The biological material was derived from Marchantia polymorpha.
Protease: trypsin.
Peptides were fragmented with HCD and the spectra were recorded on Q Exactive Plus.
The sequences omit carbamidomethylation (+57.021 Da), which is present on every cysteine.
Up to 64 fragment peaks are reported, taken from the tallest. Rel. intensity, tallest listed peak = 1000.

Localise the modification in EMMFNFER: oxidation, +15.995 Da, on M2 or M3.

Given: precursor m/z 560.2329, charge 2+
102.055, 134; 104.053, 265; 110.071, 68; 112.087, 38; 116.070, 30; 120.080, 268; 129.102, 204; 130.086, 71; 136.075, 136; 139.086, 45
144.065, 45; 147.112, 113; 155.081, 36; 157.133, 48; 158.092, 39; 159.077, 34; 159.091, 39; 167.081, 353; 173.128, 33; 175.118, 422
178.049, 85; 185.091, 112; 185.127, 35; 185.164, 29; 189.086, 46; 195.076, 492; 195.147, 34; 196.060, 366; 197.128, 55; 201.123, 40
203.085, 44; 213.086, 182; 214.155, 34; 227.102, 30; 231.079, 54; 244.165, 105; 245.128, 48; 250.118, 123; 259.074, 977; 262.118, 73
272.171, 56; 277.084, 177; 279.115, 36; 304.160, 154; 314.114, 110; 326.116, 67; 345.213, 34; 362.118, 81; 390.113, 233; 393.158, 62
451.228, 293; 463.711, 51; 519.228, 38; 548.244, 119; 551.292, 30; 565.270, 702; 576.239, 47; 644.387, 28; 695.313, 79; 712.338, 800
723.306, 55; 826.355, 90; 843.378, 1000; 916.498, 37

Judged by b2 at 277.084 and y6 at 843.378, the fit is to M2 and not to M3. The modified residue is M2: EM(+15.99)MFNFER.

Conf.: secure, 99%
Peak identities: a1 = 102.055 | imm. M = 104.053 | imm. R-NH3 = 112.087 | imm. F = 120.080 | y1-NH3 = 158.092 | y1 = 175.118 | b2-CH4SO = 213.086 | b2-H2O = 259.074 | internal FN = 262.118 | b2 = 277.084 | internal MF = 279.115 | y2 = 304.160 | b3-H2O = 390.113 | internal MFN = 393.158 | y3 = 451.228 | y4-NH3 = 548.244 | y4 = 565.270 | y5-NH3 = 695.313 | y5 = 712.338 | y6-NH3 = 826.355 | y6 = 843.378